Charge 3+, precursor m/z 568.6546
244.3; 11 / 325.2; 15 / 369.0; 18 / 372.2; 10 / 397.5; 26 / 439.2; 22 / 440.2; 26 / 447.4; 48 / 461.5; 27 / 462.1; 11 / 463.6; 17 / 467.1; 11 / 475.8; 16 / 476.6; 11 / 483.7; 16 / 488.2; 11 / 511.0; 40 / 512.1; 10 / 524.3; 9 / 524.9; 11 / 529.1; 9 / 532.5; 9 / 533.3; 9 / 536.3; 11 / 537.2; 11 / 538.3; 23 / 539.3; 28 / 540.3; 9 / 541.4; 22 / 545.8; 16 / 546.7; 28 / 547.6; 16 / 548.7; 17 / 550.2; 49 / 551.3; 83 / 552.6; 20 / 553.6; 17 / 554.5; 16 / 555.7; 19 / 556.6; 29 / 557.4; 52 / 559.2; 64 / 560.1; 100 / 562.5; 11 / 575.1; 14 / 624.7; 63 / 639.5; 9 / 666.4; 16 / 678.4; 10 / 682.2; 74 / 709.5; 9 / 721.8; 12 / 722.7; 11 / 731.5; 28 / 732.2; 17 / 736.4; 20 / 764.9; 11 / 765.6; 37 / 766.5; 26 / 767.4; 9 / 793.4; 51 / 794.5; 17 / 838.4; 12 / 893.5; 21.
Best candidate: QNVDVQVKGPAPVQPK, 99%
PTMs: none | Monoisotopic mass: 1702.9366 Da | Explained intensity: 36% | Precursor neutral mass: 1702.942 Da | Order not shown by the fragments: Q1-V3, A11-V13, P15-K16
Fragment matches:
244.3; 11 "y2" / 325.2; 15 "?" / 369.0; 18 "?" / 372.2; 10 "y3" / 397.5; 26 "y8(2+)" / 439.2; 22 "b4-18" / 440.2; 26 "b4-17" / 447.4; 48 "b8-18(2+)" / 461.5; 27 "y9(2+)" / 462.1; 11 "?" / 463.6; 17 "?" / 467.1; 11 "?" / 475.8; 16 "?" / 476.6; 11 "?" / 483.7; 16 "?" / 488.2; 11 "?" / 511.0; 40 "y10(2+)" / 512.1; 10 "?" / 524.3; 9 "?" / 524.9; 11 "?" / 529.1; 9 "?" / 532.5; 9 "?" / 533.3; 9 "?" / 536.3; 11 "?" / 537.2; 11 "?" / 538.3; 23 "?" / 539.3; 28 "b5-17" / 540.3; 9 "b5-17 13C" / 541.4; 22 "?" / 545.8; 16 "?" / 546.7; 28 "?" / 547.6; 16 "?" / 548.7; 17 "?" / 550.2; 49 "y5-18" / 551.3; 83 "?" / 552.6; 20 "?" / 553.6; 17 "?" / 554.5; 16 "?" / 555.7; 19 "?" / 556.6; 29 "?" / 557.4; 52 "?" / 559.2; 64 "?" / 560.1; 100 "?" / 562.5; 11 "?" / 575.1; 14 "y11(2+)" / 624.7; 63 "y12(2+)" / 639.5; 9 "y6" / 666.4; 16 "?" / 678.4; 10 "?" / 682.2; 74 "y13(2+)" / 709.5; 9 "?" / 721.8; 12 "?" / 722.7; 11 "?" / 731.5; 28 "?" / 732.2; 17 "?" / 736.4; 20 "y7" / 764.9; 11 "?" / 765.6; 37 "?" / 766.5; 26 "?" / 767.4; 9 "?" / 793.4; 51 "y8" / 794.5; 17 "y8 13C" / 838.4; 12 "?" / 893.5; 21 "?".

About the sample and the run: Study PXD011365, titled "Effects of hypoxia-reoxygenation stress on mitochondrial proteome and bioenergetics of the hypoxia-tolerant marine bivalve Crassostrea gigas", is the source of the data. The sample derives from Magallana gigas. Sample details: material: gill mitochondria. Cleavage enzyme: trypsin. Ions fragmented via CID. Fragment masses are of low resolution, good to about 0.5 m/z.